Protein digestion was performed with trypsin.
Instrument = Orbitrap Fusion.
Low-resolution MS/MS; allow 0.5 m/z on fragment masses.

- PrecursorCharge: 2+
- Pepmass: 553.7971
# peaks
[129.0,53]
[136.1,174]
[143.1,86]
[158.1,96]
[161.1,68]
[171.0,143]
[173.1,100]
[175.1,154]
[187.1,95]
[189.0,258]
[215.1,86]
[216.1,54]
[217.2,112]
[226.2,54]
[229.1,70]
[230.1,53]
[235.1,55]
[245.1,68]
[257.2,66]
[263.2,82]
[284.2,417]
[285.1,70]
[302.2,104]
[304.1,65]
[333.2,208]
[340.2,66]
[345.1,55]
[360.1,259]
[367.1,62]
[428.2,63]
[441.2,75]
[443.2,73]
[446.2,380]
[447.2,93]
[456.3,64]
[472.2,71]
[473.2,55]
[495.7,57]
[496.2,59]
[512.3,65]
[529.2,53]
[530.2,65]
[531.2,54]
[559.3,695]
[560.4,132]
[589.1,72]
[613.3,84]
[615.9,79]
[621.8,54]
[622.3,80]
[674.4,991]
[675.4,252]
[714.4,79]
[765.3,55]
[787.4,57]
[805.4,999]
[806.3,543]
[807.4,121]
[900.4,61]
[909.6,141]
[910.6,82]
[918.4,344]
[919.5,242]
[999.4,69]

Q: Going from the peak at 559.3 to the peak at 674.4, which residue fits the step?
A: Taking the difference yields 115.1, in agreement with aspartate (D), residue mass 115.0.

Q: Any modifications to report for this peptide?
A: The answer is no.

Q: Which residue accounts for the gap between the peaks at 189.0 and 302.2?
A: Peak-to-peak difference 113.2; matches leucine or isoleucine (L/I), residue mass 113.1.

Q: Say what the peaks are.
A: 805.4 = y7+, 674.4 = y6+, 559.3 = y5+, 806.3 = y7+ isotope, 284.2 = b3-H2O+, 446.2 = y4+, 918.4 = y8+, 189.0 = b2+, 675.4 = y6+ isotope, 919.5 = y8+ isotope, 333.2 = y3+, 175.1 = y1+, 171.0 = b2-H2O+, 560.4 = y5+ isotope, 302.2 = b3+, 158.1 = y1-NH3+, 447.2 = y4+ isotope, 215.1 = y2-NH3+, 161.1 = a2+, 530.2 = b5-H2O+, 428.2 = y4-H2O+, 900.4 = y8-H2O+, 787.4 = y7-H2O+

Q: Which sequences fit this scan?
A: {"STLMDIITGR": 0.99}